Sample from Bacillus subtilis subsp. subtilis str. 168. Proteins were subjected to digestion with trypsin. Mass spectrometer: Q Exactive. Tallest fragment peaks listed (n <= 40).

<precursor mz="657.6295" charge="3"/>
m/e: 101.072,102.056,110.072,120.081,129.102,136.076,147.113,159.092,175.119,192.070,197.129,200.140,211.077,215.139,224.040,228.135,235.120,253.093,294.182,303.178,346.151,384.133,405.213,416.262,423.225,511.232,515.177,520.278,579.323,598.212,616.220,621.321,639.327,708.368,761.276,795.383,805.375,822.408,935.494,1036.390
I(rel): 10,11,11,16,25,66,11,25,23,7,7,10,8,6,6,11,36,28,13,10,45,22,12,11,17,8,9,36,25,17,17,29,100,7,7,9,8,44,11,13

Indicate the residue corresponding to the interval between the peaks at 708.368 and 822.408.
A residue mass of 114.043, that of asparagine (N), matches the observed gap of 114.040.

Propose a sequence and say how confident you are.
DHMMTYQELNEYIQR, probability 99%

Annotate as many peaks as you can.
136.076,immonium Y
822.408,y(6)
253.093,b(2)
579.323,y(4)
175.119,y(1)
384.133,b(3)
616.220,b(5)
598.212,b(5)-H2O
1036.390,b(8)
405.213,int. YIQ
935.494,y(7)
110.072,immonium H
102.056,immonium E
416.262,y(3)
228.135,int. LN
303.178,y(2)
200.140,int. LN-CO
101.072,immonium Q
515.177,b(4)
805.375,y(6)-NH3
761.276,b(6)-H2O
708.368,y(5)

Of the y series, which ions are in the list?
y1, y2, y3, y4, y5, y6 and y7.

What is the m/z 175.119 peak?
The signal at m/z 175.119 corresponds to y(1), namely the last residue (R), charge 1+.

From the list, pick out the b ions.
b2, b3, b4, b5 and b8.

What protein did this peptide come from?
Long-chain-fatty-acid--CoA ligase (lcfB, O07610), residues 24 to 38.